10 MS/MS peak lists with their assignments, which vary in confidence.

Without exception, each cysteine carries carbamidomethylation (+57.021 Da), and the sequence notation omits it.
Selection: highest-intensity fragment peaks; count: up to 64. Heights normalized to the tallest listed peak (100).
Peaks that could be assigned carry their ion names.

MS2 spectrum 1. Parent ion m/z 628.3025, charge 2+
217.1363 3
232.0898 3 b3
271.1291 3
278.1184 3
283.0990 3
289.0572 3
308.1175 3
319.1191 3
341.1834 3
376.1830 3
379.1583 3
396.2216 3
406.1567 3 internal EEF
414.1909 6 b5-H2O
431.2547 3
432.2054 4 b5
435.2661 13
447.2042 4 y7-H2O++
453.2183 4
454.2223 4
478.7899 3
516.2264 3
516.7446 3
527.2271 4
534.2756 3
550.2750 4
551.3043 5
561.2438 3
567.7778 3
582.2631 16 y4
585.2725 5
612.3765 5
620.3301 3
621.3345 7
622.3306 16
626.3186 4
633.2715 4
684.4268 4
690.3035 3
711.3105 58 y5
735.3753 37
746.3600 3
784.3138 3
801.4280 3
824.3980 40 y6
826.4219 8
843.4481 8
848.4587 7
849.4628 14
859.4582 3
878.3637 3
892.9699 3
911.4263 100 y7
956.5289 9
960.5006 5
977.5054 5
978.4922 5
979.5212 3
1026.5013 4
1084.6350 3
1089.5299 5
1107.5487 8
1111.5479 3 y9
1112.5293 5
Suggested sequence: SGSLSIEEFMR (high, 99%)
Calculated monoisotopic mass: 1254.5914 Da; Protein: Calcineurin subunit B type 2 (Ppp3r2, Q63811); Location: 35-45; Residues the ladder does not order: S1-G2, E8-R11

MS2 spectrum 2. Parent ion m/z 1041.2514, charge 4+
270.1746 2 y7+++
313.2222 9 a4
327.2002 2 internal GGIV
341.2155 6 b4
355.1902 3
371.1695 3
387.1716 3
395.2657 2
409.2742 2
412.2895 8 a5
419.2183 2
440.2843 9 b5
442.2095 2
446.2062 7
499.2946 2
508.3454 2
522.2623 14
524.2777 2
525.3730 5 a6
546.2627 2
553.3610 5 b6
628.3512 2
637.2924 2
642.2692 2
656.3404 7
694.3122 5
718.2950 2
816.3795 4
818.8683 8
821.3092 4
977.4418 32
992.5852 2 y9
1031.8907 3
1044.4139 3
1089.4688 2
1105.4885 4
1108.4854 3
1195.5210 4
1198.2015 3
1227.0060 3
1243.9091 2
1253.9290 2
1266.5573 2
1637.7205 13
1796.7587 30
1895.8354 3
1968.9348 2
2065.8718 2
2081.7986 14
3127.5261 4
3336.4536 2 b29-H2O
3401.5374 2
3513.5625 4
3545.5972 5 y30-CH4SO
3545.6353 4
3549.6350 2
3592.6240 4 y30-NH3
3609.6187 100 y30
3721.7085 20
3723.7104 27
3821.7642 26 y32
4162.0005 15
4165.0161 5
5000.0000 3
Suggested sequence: LGGIVLPNDGQCHLENNVYTM[Oxidation]SHYYDYPSIAHLVQK (low, 60%); alternatively something unlisted (low, 40%)

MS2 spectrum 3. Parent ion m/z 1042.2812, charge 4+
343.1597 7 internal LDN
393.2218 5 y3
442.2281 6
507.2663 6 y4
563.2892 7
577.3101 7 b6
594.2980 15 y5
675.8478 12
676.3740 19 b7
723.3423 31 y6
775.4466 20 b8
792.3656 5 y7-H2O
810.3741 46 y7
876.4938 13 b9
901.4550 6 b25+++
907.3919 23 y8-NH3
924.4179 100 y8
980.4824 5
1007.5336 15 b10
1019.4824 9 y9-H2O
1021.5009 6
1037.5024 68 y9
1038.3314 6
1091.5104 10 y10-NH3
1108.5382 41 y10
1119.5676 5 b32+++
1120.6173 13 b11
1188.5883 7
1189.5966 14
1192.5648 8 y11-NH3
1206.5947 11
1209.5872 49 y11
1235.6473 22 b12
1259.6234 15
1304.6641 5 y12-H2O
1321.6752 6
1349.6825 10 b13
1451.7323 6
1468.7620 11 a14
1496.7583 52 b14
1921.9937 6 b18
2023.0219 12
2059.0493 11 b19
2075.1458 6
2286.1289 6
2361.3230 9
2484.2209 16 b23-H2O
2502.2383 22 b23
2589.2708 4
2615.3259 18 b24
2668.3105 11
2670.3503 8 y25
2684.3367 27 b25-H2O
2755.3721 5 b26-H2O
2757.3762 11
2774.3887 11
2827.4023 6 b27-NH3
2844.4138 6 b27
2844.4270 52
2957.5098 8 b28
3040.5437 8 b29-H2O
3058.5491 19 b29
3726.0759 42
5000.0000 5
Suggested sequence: AALPSHVVTMLDNFPTNLHPMSQLSAAITALNSESNFAR (high, 99%)
Calculated monoisotopic mass: 4165.0725 Da; Protein: Citrate synthase, mitochondrial (Cs, Q9CZU6); Location: 145-183; Residues the ladder does not order: A1-H6, P15-L18, P20-Q23, F37-R39

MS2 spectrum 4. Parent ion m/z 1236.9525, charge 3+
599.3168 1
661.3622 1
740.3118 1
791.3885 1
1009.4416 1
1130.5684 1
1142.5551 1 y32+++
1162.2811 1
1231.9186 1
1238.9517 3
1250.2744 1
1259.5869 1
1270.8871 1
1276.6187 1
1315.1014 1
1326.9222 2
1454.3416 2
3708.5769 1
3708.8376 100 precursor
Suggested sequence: LGIHSESCHGWVLGEHGDSSVPVWSGVNIAGVPLR (low, 60%); alternatively something unlisted (low, 40%)

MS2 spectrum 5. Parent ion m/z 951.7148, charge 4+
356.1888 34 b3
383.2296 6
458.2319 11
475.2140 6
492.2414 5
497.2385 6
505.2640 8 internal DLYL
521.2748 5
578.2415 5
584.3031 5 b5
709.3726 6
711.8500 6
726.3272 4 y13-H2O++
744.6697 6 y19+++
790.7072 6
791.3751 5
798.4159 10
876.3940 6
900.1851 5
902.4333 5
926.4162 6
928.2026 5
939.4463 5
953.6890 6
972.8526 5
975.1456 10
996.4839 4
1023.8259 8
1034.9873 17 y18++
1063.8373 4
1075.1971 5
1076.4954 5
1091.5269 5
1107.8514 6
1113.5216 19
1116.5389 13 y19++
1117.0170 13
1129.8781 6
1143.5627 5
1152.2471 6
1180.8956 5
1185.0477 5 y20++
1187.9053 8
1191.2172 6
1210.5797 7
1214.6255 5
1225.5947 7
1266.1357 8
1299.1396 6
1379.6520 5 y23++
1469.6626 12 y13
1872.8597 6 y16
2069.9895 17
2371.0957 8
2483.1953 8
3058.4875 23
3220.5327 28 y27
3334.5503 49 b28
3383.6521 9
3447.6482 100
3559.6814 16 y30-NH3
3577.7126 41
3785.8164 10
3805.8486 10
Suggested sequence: NLQLDYADLYLIHYPVQM[Oxidation]KPGEDLFPEDEHGK (fairly high, 90%)
Calculated monoisotopic mass: 3802.8189 Da; Protein: Aldo-keto reductase family 1, member C19 (Akr1c19, G3X9Y6); Location: 105-136; Residues the ladder does not order: N1-Q3, L4-D5, Y6-L9, Y10-I12, P15-V16, Q17-K19, P20-D28, E29-K32

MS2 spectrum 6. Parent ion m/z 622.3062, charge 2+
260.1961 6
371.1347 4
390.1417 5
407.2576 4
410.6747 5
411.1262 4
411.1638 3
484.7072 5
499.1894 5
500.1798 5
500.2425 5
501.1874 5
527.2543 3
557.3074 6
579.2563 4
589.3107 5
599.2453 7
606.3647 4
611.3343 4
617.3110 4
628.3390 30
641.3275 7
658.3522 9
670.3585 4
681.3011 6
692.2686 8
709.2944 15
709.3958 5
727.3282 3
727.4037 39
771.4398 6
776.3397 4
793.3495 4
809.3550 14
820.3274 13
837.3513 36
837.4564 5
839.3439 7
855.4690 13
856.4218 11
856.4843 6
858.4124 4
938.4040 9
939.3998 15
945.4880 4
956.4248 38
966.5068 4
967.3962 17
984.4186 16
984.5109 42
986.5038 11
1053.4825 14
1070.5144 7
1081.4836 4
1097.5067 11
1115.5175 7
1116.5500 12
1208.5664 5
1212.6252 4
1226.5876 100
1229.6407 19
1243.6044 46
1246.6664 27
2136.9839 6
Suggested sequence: unknown

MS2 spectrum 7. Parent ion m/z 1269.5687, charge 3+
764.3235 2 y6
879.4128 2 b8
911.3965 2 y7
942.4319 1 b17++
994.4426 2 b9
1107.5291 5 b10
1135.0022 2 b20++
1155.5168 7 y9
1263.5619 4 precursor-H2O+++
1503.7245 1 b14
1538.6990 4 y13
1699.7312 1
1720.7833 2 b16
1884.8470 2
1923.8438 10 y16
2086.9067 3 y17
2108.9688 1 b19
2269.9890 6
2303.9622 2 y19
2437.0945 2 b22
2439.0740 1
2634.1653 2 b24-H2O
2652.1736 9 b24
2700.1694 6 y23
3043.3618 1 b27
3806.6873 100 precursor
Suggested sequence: NPTGHCLVDLPGLEGCYPQCPASQPFFNEDQMK (fairly high, 90%)
Calculated monoisotopic mass: 3805.6633 Da; Protein: Mucin-2 (Muc5b, E9Q5I3); Location: 1187-1219; Residues the ladder does not order: N1-V8, P11-E14, G15-C16, P18-Q19, P21-A22, S23-Q24, P25-F26, N28-K33

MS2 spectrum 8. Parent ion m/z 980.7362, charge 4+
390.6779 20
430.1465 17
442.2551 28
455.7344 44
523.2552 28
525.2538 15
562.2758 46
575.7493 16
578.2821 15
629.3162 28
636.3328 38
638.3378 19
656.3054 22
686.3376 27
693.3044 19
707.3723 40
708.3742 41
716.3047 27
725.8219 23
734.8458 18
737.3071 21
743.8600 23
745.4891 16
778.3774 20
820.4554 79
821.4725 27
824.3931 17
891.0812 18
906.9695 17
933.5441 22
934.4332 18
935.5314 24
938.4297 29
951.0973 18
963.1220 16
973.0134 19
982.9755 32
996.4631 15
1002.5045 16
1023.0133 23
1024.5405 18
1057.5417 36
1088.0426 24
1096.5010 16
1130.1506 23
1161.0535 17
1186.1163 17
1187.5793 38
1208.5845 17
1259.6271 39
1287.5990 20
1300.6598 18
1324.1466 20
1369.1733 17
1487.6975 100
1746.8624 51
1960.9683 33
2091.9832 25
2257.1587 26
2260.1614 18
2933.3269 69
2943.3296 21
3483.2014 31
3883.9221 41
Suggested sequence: no confident match

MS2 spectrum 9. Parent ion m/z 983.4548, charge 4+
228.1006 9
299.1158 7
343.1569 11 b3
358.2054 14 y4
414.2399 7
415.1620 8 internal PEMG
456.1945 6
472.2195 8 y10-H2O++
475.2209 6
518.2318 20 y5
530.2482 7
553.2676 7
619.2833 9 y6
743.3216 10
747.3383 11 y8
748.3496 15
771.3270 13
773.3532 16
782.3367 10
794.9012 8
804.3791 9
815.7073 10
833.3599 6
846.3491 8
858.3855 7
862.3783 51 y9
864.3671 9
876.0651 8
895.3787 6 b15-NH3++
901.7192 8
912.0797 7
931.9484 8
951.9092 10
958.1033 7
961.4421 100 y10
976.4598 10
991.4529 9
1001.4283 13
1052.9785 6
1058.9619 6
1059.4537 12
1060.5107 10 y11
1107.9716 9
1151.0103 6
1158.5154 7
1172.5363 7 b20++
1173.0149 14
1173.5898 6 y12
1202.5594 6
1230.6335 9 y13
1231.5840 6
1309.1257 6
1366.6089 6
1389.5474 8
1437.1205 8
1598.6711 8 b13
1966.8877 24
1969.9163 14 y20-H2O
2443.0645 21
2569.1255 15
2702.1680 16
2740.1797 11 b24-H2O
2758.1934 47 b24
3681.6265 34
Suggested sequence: VQDVKEEQCFGYDAHHGTELPEMGLVVDGATCGPGK (fairly high, 90%)
Calculated monoisotopic mass: 3929.7659 Da; Protein: A disintegrin and metallopeptidase domain 4 (Adam4, Q8CGQ2); Location: 603-638; Residues the ladder does not order: V1-D3, V4-D13, A14-L20, P21-M23, G29-A30, G33-K36

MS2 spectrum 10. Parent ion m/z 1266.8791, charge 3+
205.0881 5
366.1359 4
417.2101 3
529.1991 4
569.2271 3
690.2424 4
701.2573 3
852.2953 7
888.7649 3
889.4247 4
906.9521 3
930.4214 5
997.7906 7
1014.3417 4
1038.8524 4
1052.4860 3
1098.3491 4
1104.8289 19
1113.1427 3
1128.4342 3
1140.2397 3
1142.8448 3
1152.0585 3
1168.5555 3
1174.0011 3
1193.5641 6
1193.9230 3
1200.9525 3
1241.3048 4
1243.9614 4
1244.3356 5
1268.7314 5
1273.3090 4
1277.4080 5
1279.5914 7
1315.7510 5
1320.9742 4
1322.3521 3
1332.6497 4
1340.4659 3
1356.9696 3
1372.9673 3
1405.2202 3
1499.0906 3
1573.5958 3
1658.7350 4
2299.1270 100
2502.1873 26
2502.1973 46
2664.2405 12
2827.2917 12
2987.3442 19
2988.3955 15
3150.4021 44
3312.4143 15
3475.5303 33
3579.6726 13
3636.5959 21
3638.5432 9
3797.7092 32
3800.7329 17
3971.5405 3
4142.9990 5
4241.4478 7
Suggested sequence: no confident match

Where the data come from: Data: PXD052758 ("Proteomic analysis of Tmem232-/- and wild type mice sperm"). The sample originates from Mus musculus. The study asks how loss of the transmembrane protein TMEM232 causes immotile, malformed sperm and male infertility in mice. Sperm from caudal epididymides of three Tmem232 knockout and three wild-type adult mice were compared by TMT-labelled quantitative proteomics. Enzymatic digestion was performed using trypsin. Data were collected on timsTOF Pro. These are deconvoluted peaks, so an ion of higher charge, the precursor included, can appear at its 1+ m/z.